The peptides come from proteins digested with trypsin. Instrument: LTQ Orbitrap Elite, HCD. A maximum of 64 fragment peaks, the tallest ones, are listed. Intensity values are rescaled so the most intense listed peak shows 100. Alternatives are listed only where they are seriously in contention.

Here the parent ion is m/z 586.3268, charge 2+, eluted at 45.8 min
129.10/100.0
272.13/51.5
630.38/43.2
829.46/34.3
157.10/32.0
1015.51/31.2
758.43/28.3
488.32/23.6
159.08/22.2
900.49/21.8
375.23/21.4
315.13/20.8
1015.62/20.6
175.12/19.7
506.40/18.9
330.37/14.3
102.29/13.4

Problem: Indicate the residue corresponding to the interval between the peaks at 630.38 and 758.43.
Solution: The gap equals 128.05 and corresponds to glutamine (Q), which has a residue mass of 128.06.

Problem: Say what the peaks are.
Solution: 129.10 a2+ | 157.10 b2+ | 175.12 y1+ | 272.13 b3+ | 375.23 y3+ | 488.32 y4+ | 630.38 y6+ | 758.43 y7+ | 829.46 y8+ | 900.49 y9+ | 1015.51 y10+

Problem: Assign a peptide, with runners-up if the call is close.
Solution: GVDAAQAALLSR
Confidence: very high

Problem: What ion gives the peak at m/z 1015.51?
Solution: It is y10+ at m/z 1015.51: the last 10 residues (DAAQAALLSR), charge 1+.

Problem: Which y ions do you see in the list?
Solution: y1, y3, y4, y6, y7, y8, y9 and y10.